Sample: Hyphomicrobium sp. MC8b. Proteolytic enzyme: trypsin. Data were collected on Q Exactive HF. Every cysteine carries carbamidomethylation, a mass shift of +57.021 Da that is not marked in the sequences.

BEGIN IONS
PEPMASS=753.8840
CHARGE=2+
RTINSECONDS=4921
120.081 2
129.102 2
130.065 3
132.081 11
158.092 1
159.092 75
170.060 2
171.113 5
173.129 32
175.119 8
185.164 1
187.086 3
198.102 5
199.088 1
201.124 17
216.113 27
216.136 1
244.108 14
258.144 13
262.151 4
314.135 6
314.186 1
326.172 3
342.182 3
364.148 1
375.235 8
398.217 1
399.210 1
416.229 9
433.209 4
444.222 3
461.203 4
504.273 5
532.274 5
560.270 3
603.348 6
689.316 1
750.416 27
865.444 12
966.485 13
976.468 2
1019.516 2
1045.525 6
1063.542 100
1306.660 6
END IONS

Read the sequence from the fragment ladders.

The precursor, m/z 753.8840 with charge state 2+, has neutral mass 1505.753 Da.

Start at 19.018 (water plus a proton) and follow the y series from the C-terminus:
y1 175.119: +156.101 = R
y2 262.151: +87.032 = S
y3 375.235: +113.084 = L/I
y4 504.273: +129.038 = E
y5 603.348: +99.075 = V
y6 750.416: +147.068 = F
y7 865.444: +115.028 = D
y8 966.485: +101.041 = T
y9 1063.542: +97.057 = P
Last y ion to MH+: 443.22 = a stretch of undetermined residues

b-ion series, N-terminus onward, starting at 1.007 (a proton):
b2 201.124: +200.117 = perhaps L/I + S, or T + V (order unknown)
b3 258.144: +57.020 = G
b4 444.222: +186.078 = W

So far the sequence reads [200.117]GWPTDFVELSR, with masses in place of the unread parts. Mass does not tell L from I, so L stands for either.

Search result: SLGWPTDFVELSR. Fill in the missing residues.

SL accounts for the 200.117 gap (calc. 200.116).
The whole peptide comes to 1505.751 Da, against 1505.753 measured.

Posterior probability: 99%
Annotated peaks: y9 1063.542, Imm-W 159.092, a2 173.129, internal-GW-CO 216.113, y6 750.416, b2 201.124, internal-GW 244.108, b3 258.144, y8 966.485, y7 865.444, a4 416.229, y1 175.119, y3 375.235, internal-PTD 314.135, y9-H2O 1045.525, y5 603.348, internal-LG 171.113, y9++ 532.274, y4 504.273, internal-PTDF 461.203, y2 262.151, b4 444.222, internal-PTDFV 560.270, Imm-F 120.081, internal-PTDFVE 689.316, y1-NH3 158.092, internal-TDF 364.148